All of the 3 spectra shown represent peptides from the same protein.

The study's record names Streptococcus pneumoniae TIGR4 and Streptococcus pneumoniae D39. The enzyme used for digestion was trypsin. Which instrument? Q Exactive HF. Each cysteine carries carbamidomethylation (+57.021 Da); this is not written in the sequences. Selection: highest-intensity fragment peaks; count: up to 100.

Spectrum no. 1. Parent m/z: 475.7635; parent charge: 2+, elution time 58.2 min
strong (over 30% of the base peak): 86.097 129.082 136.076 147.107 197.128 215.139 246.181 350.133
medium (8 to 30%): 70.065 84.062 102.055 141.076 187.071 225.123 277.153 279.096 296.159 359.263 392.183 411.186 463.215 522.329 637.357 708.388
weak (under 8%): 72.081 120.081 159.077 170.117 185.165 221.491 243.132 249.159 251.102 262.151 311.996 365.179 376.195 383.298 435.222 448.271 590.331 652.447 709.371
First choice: EIADYLVK
Match confidence: 0.99
Close rivals: none
What each peak is:
m/z 72.081: immonium V
m/z 86.097: immonium L/I
m/z 102.055: a1+
m/z 136.076: immonium Y
m/z 159.077: internal-AD-CO
m/z 187.071: internal-AD
m/z 215.139: a2+
m/z 225.123: b2-H2O+
m/z 243.132: b2+
m/z 246.181: y2+
m/z 249.159: internal-YL-CO
m/z 251.102: internal-DY-CO
m/z 277.153: internal-YL
m/z 279.096: internal-DY
m/z 296.159: b3-H2O+
m/z 350.133: internal-ADY
m/z 359.263: y3+
m/z 392.183: internal-DYL
m/z 411.186: b4-H2O+
m/z 463.215: internal-IADY
m/z 522.329: y4+
m/z 637.357: y5+
m/z 708.388: y6+

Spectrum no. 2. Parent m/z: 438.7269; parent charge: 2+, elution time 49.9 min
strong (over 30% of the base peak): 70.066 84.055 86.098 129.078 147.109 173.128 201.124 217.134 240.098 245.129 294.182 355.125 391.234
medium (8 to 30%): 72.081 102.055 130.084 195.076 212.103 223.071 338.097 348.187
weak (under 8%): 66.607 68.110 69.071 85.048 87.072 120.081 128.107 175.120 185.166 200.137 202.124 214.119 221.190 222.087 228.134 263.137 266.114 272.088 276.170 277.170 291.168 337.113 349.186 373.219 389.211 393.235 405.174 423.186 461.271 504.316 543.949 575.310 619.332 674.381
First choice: EQDIPFK
Match confidence: 0.85
Close rivals: none
What each peak is:
m/z 70.066: immonium P
m/z 86.098: immonium L/I
m/z 102.055: a1+
m/z 120.081: immonium F
m/z 130.084: y1-NH3+
m/z 240.098: b2-H2O+
m/z 276.170: y2-H2O+
m/z 294.182: y2+
m/z 355.125: b3-H2O+
m/z 391.234: y3+
m/z 504.316: y4+

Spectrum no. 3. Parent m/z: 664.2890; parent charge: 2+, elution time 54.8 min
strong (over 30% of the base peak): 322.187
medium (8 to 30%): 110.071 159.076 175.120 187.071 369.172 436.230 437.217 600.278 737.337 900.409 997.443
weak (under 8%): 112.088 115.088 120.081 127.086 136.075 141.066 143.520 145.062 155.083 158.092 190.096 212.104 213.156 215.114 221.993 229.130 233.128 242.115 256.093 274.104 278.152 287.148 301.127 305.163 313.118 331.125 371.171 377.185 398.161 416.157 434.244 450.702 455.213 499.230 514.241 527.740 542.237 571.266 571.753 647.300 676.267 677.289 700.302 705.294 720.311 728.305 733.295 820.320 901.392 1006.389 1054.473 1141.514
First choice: DASGPYHYDFR
Match confidence: 0.99
Close rivals: none
What each peak is:
m/z 110.071: immonium H
m/z 112.088: immonium R-NH3
m/z 120.081: immonium F
m/z 127.086: internal-GP-CO
m/z 136.075: immonium Y
m/z 145.062: internal-SG
m/z 155.083: internal-GP
m/z 158.092: y1-NH3+
m/z 159.076: a2+
m/z 175.120: y1+
m/z 187.071: b2+
m/z 242.115: internal-SGP
m/z 256.093: b3-H2O+
m/z 274.104: b3+
m/z 301.127: internal-YH
m/z 305.163: y2-NH3+
m/z 313.118: b4-H2O+
m/z 322.187: y2+
m/z 331.125: b4+
m/z 369.172: y5++
m/z 416.157: internal-HYD
m/z 437.217: y3+
m/z 450.702: y6++
m/z 499.230: y7++
m/z 527.740: y8++
m/z 600.278: y4+
m/z 700.302: a7+
m/z 720.311: y5-NH3+
m/z 728.305: b7+
m/z 737.337: y5+
m/z 900.409: y6+
m/z 997.443: y7+
m/z 1006.389: b9+
m/z 1054.473: y8+
m/z 1141.514: y9+

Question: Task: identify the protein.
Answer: Uncharacterized protein (SPD_0547, A0A0H2ZNC3, Streptococcus pneumoniae).

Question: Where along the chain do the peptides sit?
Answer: EIADYLVK (23-30), DASGPYHYDFR (259-269), EQDIPFK (278-284).

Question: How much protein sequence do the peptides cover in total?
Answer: The peptides cover 26 of the 345 residues, i.e. 8%.